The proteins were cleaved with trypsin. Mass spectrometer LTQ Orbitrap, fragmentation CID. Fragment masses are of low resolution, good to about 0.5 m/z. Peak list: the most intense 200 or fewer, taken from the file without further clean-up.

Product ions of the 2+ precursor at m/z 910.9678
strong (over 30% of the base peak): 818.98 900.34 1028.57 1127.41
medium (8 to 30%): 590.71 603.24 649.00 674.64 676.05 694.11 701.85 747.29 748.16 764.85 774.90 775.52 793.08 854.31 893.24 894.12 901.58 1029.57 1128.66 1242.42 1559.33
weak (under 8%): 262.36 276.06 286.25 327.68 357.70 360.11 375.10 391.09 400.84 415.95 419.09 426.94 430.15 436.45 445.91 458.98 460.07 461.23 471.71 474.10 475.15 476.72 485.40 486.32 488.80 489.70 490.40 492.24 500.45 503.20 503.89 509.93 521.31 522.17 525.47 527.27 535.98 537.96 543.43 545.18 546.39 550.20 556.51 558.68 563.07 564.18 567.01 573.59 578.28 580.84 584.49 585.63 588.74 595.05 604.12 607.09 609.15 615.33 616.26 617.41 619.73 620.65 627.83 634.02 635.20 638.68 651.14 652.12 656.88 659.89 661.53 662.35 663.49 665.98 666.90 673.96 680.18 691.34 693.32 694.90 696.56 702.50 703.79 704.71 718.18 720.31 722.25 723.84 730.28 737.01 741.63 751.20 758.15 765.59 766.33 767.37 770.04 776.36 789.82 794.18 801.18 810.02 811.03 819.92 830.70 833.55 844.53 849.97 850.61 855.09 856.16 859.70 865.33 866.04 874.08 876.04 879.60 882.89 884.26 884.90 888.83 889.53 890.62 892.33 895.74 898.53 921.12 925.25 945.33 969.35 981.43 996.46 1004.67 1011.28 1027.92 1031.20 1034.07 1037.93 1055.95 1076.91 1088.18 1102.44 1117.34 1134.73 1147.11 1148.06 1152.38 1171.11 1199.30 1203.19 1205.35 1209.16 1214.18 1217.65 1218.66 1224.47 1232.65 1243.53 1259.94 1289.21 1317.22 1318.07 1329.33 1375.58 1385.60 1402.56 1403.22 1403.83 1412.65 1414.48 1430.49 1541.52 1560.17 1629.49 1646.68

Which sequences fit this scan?
LASFC(cam)DVKPEAVIESR
Conf.: 99%

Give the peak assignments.
y8 900.34; y9 1028.57; y14++ 818.98; y10 1127.41; y13++ 775.52; b7 793.08; y12++ 701.85; y11 1242.42; b6 694.11; a8 893.24; b6-H2O 676.05; b14 1559.33; y5 603.24; y9 13C 1029.57; y15++ 854.31; b13 1430.49; b14 13C 1560.17; y11-H2O 1224.47; b7 13C 794.18; y5 13C 604.12; b4 419.09; b13-H2O 1412.65; y11 13C 1243.53

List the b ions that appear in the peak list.
b4, b6, b7, b13 and b14.

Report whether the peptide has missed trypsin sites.
Zero.